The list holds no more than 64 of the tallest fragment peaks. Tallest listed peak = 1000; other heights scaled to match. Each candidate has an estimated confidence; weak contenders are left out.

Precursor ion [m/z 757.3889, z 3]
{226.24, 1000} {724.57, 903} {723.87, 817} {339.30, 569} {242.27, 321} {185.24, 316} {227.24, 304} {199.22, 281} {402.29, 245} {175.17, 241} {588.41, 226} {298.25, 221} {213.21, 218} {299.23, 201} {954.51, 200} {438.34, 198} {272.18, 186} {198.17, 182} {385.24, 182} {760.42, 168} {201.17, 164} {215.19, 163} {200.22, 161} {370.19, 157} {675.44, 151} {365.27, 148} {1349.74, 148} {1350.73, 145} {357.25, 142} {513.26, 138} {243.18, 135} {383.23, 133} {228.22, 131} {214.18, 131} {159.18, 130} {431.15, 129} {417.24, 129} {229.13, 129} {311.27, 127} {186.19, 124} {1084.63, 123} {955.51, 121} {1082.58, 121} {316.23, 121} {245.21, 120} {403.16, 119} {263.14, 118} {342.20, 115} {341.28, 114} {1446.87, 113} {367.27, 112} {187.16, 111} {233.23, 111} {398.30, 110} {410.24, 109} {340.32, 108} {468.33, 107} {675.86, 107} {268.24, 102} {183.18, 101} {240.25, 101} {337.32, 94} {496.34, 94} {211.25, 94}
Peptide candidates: {"SAPQIVIDPPGIQGHGDADNIR": "90%"}
Calculated mass: 2269.1451 Da
Matched intensity: 25%
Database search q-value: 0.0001
Protein match: Constitutive coactivator of PPAR-gamma-like protein 1 (LOC413912, A0A7M7GS52)
Taxon: Apis mellifera
Fragment assignments: 159.18 [b2+] | 175.17 [y1+] | 367.27 [b4-NH3+] | 385.24 [y3-NH3+] | 402.29 [y3+] | 588.41 [y5+] | 675.44 [y13++] | 723.87 [y14++] | 760.42 [y7+] | 954.51 [y9+] | 955.51 [y9+ 13C] | 1082.58 [y10+] | 1349.74 [y13+] | 1350.73 [y13+ 13C] | 1446.87 [y14+]

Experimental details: The sample under study is from Apis mellifera. Recorded for this sample: material: hemocytes; extract: cell-surface tryptic shaving peptides. Protein cleavage by trypsin. MS/MS on Orbitrap Exploris 240, fragmentation by HCD. Fragment tolerance: 0.5 m/z.